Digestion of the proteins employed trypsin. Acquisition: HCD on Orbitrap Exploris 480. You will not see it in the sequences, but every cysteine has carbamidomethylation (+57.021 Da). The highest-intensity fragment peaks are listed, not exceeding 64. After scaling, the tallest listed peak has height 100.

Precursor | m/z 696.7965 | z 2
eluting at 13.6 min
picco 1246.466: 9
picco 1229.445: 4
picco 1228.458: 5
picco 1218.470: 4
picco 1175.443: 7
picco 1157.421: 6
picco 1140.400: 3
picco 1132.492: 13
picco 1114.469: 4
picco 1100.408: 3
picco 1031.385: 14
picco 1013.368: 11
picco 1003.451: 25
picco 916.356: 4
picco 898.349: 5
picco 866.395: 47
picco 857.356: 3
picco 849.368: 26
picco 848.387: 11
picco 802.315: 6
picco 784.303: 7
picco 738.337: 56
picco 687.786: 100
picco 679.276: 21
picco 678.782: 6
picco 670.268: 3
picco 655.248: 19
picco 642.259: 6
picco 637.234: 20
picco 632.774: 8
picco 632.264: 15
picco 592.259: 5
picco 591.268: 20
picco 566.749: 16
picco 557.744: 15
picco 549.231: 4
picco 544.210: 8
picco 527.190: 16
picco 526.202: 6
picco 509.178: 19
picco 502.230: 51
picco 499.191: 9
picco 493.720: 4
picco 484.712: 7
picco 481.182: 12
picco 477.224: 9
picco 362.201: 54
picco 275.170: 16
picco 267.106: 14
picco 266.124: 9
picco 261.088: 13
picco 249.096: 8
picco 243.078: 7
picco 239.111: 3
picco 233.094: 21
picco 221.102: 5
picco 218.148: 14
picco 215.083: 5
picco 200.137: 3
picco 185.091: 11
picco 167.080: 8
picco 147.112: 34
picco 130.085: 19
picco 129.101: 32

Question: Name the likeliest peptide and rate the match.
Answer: EMEHQFNDSGAK, high

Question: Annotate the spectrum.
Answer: 129.101 (y1-H2O+), 130.085 (y1-NH3+), 147.112 (y1+), 200.137 (y2-H2O+), 218.148 (y2+), 233.094 (a2+), 239.111 (internal-EH-CO), 243.078 (b2-H2O+), 249.096 (internal-EH-H2O), 261.088 (b2+), 266.124 (internal-HQ), 267.106 (internal-EH), 275.170 (y3+), 362.201 (y4+), 477.224 (y5+), 493.720 (y9-NH3++), 499.191 (a4+), 502.230 (y9++), 509.178 (b4-H2O+), 526.202 (internal-MEHQ), 527.190 (b4+), 557.744 (y10-H2O++), 566.749 (y10++), 591.268 (y6+), 632.264 (y11++), 637.234 (b5-H2O+), 655.248 (b5+), 687.786 (precursor-H2O++), 738.337 (y7+), 784.303 (b6-H2O+), 802.315 (b6+), 848.387 (y8-H2O+), 849.368 (y8-NH3+), 866.395 (y8+), 898.349 (b7-H2O+), 916.356 (b7+), 1003.451 (y9+), 1013.368 (b8-H2O+), 1031.385 (b8+), 1100.408 (b9-H2O+), 1114.469 (y10-H2O+), 1132.492 (y10+), 1157.421 (b10-H2O+), 1175.443 (b10+), 1218.470 (a11+), 1228.458 (b11-H2O+), 1229.445 (b11-NH3+), 1246.466 (b11+)

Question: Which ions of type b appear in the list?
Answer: b2, b4, b5, b6, b7, b8, b10 and b11.

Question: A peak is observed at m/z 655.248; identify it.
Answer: That peak, m/z 655.248, is b5+: the first 5 residues (EMEHQ), charge 1+.

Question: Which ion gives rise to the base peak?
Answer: The peak at m/z 687.786 comes from precursor-H2O++, that is, the whole peptide after loss of water.

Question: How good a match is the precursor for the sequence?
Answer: The computed m/z is 696.7961; the error is therefore +0.6 ppm.